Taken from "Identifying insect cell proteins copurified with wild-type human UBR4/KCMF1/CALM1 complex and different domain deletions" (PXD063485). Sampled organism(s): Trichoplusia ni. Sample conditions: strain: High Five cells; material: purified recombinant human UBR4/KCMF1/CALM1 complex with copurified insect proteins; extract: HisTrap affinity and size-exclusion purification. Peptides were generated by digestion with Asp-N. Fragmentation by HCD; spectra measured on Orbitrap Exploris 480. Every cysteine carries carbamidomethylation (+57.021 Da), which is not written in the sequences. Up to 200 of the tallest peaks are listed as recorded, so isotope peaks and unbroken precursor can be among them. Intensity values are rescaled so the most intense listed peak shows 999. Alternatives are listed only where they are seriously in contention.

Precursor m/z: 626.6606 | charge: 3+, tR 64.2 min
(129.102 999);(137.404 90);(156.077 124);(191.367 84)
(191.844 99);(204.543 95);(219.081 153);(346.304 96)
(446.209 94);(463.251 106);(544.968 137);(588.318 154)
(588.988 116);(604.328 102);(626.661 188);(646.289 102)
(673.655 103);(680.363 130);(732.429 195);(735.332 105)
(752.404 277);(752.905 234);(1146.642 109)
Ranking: {"DMKANTATEALKNITEK": "good"}
Mods: none
Explained intensity: 64%
Source protein: WASH complex subunit 2 isoform X1 (LOC113502322, A0A7E5WHK9)
Position in protein: 852-868
Order not shown by the fragments: M2-K3, N5-A7, T8-L11, N13-K17
Matched peaks: 129.102 [y1-H2O], 219.081 [a2], 446.209 [b4], 588.318 [y16 3+], 604.328 [y5], 626.661 [precursor 3+], 732.429 [y6], 752.404 [y14 2+], 752.905 [y14 2+ isotope], 1146.642 [y10]